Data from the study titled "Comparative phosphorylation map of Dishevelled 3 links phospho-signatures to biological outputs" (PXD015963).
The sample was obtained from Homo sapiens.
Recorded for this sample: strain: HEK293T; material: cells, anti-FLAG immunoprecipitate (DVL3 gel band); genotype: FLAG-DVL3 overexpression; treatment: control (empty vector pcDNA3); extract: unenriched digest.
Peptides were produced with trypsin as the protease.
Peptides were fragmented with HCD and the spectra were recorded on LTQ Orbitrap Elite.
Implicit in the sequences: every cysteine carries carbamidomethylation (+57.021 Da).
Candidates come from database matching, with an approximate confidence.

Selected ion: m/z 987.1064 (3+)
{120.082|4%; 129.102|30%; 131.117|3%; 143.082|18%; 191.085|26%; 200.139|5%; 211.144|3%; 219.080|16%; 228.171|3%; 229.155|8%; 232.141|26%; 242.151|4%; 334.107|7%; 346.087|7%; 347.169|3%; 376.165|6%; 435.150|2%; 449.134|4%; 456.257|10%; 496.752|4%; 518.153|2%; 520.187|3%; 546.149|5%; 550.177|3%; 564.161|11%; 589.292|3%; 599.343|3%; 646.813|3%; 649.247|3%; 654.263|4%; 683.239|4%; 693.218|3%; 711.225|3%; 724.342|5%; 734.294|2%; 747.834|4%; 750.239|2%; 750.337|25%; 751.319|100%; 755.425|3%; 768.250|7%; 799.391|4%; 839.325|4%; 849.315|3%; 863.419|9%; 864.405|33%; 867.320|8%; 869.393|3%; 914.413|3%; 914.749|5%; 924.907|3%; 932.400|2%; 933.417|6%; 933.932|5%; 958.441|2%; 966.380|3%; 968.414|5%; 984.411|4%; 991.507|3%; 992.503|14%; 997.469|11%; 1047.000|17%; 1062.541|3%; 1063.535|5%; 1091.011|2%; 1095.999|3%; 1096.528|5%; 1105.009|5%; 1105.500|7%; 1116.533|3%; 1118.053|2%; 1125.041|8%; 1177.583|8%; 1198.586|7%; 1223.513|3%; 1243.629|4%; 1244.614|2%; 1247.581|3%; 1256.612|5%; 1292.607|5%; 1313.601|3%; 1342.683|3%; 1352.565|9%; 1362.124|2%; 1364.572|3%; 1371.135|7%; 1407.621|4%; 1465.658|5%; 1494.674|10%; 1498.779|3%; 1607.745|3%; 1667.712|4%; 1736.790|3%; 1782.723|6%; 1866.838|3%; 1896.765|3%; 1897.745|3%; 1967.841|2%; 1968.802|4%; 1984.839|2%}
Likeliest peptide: SMDDDFGVVKEEISDDNAKLPCFN[Deamidated]GR [very high]
Formula: C124H191N33O47S2
Explained intensity: 72%
Protein: Segment polarity protein dishevelled homolog DVL-3 (DVL3, Q92997)
Residues: 48-73
Taxon: Homo sapiens
Measured neutral mass: 2958.297 Da
Residues the ladder does not order: S1-M2, C22-F23, G25-R26
Peak assignments: {"120.082": "immonium F", "191.085": "a2+", "200.139": "internal AK", "211.144": "internal LP", "219.080": "b2+", "228.171": "internal VK", "232.141": "y2+", "334.107": "b3+", "346.087": "internal DDD", "347.169": "y3+", "376.165": "y6++", "435.150": "internal DDFG", "449.134": "b4+", "496.752": "y8++", "520.187": "internal PCFN[Deamidated]", "546.149": "b5-H2O+", "564.161": "b5+", "589.292": "y10++", "646.813": "y11++", "654.263": "y5+", "693.218": "b6-H2O+", "711.225": "b6+", "734.294": "y6-NH3+", "747.834": "y13++", "750.239": "b7-H2O+", "751.319": "y6+", "768.250": "b7+", "839.325": "a8+", "849.315": "b8-H2O+", "864.405": "y7+", "867.320": "b8+", "914.413": "y24+++", "914.749": "y24+++ iso1", "924.907": "y16-NH3++", "933.417": "y16++", "966.380": "b9+", "984.411": "b18++", "992.503": "y8+", "997.469": "y17++", "1047.000": "y18++", "1063.535": "y9+", "1095.999": "b20-H2O++", "1096.528": "y19++", "1105.009": "b20++", "1116.533": "y20-NH3++", "1125.041": "y20++", "1177.583": "y10+", "1198.586": "y21++", "1223.513": "b11+", "1247.581": "y22-NH3++", "1292.607": "y11+", "1313.601": "y23++", "1352.565": "b12+", "1362.124": "y24-H2O++", "1364.572": "b24++", "1371.135": "y24++", "1407.621": "y12+", "1465.658": "b13+", "1494.674": "y13+", "1607.745": "y14+", "1667.712": "b15+", "1736.790": "y15+", "1782.723": "b16+", "1896.765": "b17+", "1967.841": "b18+"}